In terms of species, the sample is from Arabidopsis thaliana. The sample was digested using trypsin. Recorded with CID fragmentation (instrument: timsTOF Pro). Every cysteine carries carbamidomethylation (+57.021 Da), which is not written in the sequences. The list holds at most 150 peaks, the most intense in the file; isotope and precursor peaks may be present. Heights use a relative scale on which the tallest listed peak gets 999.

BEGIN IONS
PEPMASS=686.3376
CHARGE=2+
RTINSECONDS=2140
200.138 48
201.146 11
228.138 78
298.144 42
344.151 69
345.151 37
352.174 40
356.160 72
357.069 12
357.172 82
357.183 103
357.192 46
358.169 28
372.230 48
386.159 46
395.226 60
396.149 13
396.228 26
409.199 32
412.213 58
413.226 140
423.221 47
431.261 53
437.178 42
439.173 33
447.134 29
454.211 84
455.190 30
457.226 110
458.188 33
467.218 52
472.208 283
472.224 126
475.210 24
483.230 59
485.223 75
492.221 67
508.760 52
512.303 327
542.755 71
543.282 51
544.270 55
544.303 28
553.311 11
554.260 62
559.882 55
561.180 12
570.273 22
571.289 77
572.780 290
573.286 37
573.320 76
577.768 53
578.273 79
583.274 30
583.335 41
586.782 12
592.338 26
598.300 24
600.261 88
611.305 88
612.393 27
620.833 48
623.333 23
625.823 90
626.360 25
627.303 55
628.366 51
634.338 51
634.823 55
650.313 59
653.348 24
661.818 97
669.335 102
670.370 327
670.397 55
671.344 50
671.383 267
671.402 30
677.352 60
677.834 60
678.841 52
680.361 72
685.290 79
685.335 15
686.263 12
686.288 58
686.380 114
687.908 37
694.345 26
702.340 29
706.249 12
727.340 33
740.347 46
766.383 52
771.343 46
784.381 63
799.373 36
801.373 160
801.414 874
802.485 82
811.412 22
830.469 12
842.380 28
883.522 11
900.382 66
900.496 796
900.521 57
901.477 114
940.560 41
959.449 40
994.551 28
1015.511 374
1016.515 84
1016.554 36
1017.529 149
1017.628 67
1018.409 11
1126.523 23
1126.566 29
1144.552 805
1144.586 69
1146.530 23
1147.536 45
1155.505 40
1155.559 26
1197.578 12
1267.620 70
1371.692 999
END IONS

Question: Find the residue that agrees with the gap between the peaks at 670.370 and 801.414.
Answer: Peak-to-peak difference 131.044; matches methionine (M), residue mass 131.040.

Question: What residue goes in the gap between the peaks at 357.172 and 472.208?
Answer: A difference of 115.036 is observed; it matches aspartate (D), residue mass 115.027.

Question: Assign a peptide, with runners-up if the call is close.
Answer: NIEDVMSAVHTR - confident

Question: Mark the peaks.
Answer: 200.138 = a2; 228.138 = b2; 344.151 = int(EDV); 357.172 = b3; 395.226 = y3-H2O; 396.228 = y3-H2O iso1; 413.226 = y3; 455.190 = b4-NH3; 472.208 = b4; 512.303 = y4; 554.260 = b5-NH3; 572.780 = y10^2+; 573.286 = y10^2+ iso1; 583.335 = y5; 653.348 = y6-NH3; 670.370 = y6; 677.352 = prec-H2O^2+; 677.834 = prec-NH3^2+; 771.343 = b7-H2O; 784.381 = y7-NH3; 801.414 = y7; 842.380 = b8-H2O; 900.496 = y8; 959.449 = b9; 1015.511 = y9; 1016.515 = y9 iso1; 1126.523 = y10-H2O; 1144.552 = y10; 1197.578 = b11

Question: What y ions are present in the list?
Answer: y3, y4, y5, y6, y7, y8, y9 and y10.

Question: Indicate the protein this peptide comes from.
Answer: DDB1- and CUL4-associated factor homolog 1 (DCAF1, Q9M086), residues 1692 to 1703; number of other genes with the same peptide: 1.

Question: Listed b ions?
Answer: b2, b3, b4, b9 and b11.